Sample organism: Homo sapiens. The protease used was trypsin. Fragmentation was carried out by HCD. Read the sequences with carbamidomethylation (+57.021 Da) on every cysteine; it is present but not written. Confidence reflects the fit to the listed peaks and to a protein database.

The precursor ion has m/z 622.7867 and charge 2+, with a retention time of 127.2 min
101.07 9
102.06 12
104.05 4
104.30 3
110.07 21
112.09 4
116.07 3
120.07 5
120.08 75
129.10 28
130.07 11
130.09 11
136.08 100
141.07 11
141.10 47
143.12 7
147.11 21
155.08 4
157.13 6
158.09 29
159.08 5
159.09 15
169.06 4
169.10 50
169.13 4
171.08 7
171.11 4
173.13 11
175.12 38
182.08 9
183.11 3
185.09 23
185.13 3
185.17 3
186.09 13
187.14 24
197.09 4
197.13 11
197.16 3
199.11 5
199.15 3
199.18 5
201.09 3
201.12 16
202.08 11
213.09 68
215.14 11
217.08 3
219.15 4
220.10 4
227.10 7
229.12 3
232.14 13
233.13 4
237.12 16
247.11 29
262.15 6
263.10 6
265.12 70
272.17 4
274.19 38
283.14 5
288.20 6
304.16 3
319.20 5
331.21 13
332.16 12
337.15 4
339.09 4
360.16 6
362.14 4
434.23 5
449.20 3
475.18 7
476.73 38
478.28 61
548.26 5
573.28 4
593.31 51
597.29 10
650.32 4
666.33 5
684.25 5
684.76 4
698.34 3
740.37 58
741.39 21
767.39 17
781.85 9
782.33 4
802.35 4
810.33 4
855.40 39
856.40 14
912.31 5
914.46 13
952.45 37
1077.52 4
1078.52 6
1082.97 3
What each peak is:
175.12 y1
232.14 y2
331.21 y3
478.28 y4
593.31 y5
740.37 y6
855.40 y7
952.45 y8
476.73 y8++
158.09 y1-NH3
102.06 a1
265.12 a2
185.09 internal PD-CO
213.09 internal PD
263.10 internal DF
360.16 internal PDF
475.18 internal PDFN[+0.9840]
112.09 imm R-NH3
120.08 imm F
136.08 imm Y
Top candidate: EYPDFN[+0.9840]FVGR
Posterior probability: 0.99
Runners-up: none found
Modified residues: deamidation on N6
Chemical formula: C58H77N13O18
Monoisotopic mass: 1243.5510 Da
Precursor error: +6.3 ppm
Backbone bonds with an ion: 8 of 9
Protein: KH domain-containing RNA-binding protein QKI (QKI, Q96PU8)
Residues: 92-101
Protein's organism: Homo sapiens
Residues the ladder does not order: E1-Y2